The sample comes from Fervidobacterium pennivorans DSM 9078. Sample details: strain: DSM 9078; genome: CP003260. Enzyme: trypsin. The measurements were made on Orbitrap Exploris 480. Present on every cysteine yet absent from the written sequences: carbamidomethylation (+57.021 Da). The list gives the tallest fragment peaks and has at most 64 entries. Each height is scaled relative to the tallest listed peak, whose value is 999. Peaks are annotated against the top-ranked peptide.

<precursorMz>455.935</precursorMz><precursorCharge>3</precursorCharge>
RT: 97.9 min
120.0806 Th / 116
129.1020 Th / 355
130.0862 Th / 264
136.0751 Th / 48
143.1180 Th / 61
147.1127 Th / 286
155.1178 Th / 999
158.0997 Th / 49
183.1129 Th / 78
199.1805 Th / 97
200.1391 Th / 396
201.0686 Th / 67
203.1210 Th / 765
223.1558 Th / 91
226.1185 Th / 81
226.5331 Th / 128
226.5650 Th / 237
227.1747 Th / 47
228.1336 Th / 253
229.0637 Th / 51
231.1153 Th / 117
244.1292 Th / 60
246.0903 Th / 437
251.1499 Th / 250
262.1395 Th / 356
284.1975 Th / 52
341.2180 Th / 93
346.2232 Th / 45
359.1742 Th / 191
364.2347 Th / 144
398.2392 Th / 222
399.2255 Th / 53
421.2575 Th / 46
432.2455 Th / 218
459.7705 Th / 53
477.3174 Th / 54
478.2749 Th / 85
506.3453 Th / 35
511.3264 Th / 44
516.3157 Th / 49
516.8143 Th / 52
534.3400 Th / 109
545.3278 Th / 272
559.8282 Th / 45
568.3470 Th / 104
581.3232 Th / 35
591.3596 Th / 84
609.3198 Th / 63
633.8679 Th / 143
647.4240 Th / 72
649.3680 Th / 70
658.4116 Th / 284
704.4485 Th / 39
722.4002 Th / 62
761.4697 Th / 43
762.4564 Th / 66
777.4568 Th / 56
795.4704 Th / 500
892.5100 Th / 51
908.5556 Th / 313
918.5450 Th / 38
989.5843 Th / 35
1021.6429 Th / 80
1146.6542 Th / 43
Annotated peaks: 147.1127 y1 +K, 262.1395 y2 +D, 432.2455 y4 +GI, 545.3278 y5 +L, 658.4116 y6 +L, 795.4704 y7 +H, 398.2392 y7^2+, 908.5556 y8 +L, 1021.6429 y9 +L, 511.3264 y9^2+, 341.2180 y9^3+, 568.3470 y10^2+ +N, 633.8679 y11^2+ +M, 231.1153 b2 +VM, 129.1020 y1-18, 130.0862 y1-17, 244.1292 y2-18, 777.4568 y7-18, 559.8282 y10-17^2+, 203.1210 a2, 199.1805 int(LL-28), 200.1391 int(NL-28), 223.1558 int(LH-28), 227.1747 int(LL), 228.1336 int(NL), 246.0903 int(MN), 251.1499 int(LH), 284.1975 int(LLG), 359.1742 int(MNL), 364.2347 int(LLH), 399.2255 int(LGID), 421.2575 int(HLLG), 477.3174 int(LLHL), 478.2749 int(NLLH)
Ranking:
- VMNLLHLLGIDK (99%)
Modifications: none
Chemical formula: C62H108N16O16S
Theoretical neutral mass: 1364.7850 Da
Intensity explained: 70%
Cleavages seen: 10 of 11
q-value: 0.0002
From protein: Probable cell division protein WhiA (whiA, H9UDE8)
Residues: 60-71
Species: Fervidobacterium pennivorans
Precursor neutral mass: 1364.783 Da
Residues whose order the peaks leave open: G9-I10